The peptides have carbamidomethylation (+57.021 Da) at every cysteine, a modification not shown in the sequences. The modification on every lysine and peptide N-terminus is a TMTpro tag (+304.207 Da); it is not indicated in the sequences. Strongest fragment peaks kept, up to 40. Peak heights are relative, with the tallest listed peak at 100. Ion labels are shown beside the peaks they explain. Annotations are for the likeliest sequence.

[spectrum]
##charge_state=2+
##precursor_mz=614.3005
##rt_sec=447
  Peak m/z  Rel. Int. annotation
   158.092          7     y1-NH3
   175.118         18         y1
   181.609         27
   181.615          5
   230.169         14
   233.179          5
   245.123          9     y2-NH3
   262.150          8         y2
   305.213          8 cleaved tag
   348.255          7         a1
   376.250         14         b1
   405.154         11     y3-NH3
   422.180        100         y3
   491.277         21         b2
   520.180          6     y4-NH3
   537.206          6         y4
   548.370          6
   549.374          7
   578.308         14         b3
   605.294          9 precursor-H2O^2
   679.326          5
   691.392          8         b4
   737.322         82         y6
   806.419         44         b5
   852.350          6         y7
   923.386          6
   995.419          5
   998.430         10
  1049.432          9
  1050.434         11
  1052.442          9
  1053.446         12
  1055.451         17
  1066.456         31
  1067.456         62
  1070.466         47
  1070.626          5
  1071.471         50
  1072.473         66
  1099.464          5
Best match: ADSLDCSR
How sure: 0.99
PTMs: only the fixed ones
Molecular formula: C42[13C]7H83N13[15N]2O19S
Monoisotopic mass: 1226.5886 Da
Precursor mass error: -1.7 ppm
Intensity explained: 48%
Species: Homo sapiens

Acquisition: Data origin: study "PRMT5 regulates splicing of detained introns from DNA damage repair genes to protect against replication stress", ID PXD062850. Species sampled: Homo sapiens. Conditions of this sample: material: Merkel cell carcinoma cells. Digest: trypsin. Spectra were recorded on Orbitrap Eclipse using HCD fragmentation.